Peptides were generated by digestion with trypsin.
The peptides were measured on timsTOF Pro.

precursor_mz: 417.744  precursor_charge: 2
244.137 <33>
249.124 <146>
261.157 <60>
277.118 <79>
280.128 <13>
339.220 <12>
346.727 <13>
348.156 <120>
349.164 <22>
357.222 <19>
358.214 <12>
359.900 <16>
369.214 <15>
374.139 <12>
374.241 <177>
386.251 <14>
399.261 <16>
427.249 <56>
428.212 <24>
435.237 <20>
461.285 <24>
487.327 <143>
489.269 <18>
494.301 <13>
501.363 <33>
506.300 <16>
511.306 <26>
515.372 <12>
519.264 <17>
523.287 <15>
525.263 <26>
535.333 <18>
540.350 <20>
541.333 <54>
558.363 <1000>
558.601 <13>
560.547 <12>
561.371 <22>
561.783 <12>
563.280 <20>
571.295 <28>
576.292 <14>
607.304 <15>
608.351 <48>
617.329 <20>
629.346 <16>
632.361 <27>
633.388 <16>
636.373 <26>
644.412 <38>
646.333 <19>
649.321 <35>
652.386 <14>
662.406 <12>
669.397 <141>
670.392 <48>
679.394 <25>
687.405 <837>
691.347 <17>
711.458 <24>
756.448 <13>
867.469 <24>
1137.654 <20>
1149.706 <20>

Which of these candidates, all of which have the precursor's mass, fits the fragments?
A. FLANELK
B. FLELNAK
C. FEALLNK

C (FEALLNK). b and y ion matches: 2 for A, 3 for B and 7 for C.

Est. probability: 0.99
Ions assigned: a_2 = 249.124 | y_2 = 261.157 | b_2 = 277.118 | b_3 = 348.156 | y_3 = 374.241 | y_4 = 487.327 | y_5-17 = 541.333 | y_5 = 558.363 | y_6-18 = 669.397 | y_6 = 687.405